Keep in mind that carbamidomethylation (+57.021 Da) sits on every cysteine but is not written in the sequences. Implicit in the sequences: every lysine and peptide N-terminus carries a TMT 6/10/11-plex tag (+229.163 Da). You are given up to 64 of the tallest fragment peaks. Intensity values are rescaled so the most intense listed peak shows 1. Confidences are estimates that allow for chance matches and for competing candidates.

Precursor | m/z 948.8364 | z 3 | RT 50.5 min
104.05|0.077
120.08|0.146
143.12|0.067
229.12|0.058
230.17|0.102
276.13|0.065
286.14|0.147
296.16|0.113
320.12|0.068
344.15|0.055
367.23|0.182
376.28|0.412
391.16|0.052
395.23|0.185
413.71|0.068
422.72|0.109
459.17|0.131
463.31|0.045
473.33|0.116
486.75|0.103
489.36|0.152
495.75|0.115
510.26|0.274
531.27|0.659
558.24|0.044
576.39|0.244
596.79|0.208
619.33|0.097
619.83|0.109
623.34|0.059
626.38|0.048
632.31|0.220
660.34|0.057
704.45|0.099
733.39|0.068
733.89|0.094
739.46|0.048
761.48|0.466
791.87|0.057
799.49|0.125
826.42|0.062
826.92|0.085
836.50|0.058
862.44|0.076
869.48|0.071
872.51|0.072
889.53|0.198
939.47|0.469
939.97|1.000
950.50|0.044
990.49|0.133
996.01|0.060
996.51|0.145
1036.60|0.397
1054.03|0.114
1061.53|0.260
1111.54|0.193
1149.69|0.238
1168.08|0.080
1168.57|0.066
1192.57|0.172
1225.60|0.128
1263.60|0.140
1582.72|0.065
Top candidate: SVDETTQAMAFDGIIFQGQSLK (firm)
Precursor mass error: +3.3 ppm | Bonds covered: 14 of 21 | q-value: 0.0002 | Protein: Splicing factor U2AF subunit (U2af2, F2Z3T9) | Protein positions: 204-225 | Taxon: Rattus norvegicus
Annotation: 104.05 is imm M; 120.08 is imm F; 230.17 is cleaved tag; 286.14 is DGI internal; 320.12 is FDG internal; 344.15 is VDE internal; 376.28 is y1; 391.16 is AFDG internal; 489.36 is y2; 576.39 is y3; 660.34 is b4; 704.45 is y4; 862.44 is b6; 872.51 is y6-17; 889.53 is y6; 990.49 is b7; 1036.60 is y7; 1061.53 is b8; 1149.69 is y8; 1192.57 is b9; 1263.60 is b10; 1582.72 is b13

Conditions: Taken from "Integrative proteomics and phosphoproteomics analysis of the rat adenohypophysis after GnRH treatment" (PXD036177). The analysed material came from Rattus norvegicus. Conditions of this sample: material: adenohypophysis; multiplexed conditions: negative control and GnRH (gonadorelin) treated. Proteolysis was carried out with trypsin. MS/MS on Q Exactive HF, fragmentation by HCD.